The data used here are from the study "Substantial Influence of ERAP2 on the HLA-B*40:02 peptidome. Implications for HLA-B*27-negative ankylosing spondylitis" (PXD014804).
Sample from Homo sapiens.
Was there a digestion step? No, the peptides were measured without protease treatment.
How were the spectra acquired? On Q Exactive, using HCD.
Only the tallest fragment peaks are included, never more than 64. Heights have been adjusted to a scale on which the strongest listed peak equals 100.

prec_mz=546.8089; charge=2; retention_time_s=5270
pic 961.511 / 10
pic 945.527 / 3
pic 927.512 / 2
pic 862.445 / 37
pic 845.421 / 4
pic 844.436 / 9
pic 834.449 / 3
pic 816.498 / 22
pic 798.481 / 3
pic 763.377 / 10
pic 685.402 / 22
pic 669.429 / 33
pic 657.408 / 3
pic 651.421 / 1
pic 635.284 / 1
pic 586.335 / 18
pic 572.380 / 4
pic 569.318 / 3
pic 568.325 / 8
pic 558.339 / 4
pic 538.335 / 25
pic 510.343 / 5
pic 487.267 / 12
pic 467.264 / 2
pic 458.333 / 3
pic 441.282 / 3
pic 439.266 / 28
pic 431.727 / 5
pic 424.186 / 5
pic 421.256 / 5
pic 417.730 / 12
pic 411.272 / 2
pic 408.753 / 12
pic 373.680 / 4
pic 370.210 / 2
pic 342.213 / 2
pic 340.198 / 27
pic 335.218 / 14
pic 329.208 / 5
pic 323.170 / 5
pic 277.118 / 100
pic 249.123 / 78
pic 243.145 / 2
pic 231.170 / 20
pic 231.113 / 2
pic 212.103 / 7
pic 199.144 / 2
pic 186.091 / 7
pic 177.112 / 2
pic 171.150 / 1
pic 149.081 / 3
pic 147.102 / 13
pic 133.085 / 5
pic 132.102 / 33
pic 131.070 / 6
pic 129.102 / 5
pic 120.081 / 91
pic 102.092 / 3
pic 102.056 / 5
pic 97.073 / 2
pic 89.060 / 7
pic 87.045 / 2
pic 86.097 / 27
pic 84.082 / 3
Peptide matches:
- FEFPNKVVL | 0.99
Modifications: none
Elemental formula: C54H81N11O13
Precursor mass error: +1.6 ppm
Cleavages seen: 7 of 8
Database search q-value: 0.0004
Source protein: Solute carrier family 35 member F5 (SLC35F5, Q8WV83)
Residues: 389-397
Precursor neutral mass: 1091.603 Da
Assigned peaks: [(277.12, "b2"), (120.08, "imm. F"), (249.12, "a2"), (862.45, "b7"), (669.43, "y6"), (132.10, "y1"), (439.27, "PNKV internal"), (86.10, "imm. L/I"), (340.20, "PNK internal"), (538.34, "PNKVV internal"), (816.50, "y7"), (231.17, "y2"), (335.22, "y6 2+"), (408.75, "y7 2+"), (487.27, "FPNK internal"), (961.51, "b8"), (763.38, "b6"), (844.44, "b7-H2O"), (212.10, "PN internal"), (424.19, "b3"), (102.06, "imm. E"), (431.73, "b7 2+"), (845.42, "b7-NH3"), (572.38, "y5"), (373.68, "b6-NH3 2+"), (84.08, "imm. K-NH3"), (458.33, "y4"), (834.45, "a7"), (441.28, "NKVV internal"), (243.15, "NK internal"), (199.14, "VV internal"), (342.21, "NKV internal"), (635.28, "b5"), (171.15, "VV-CO internal")]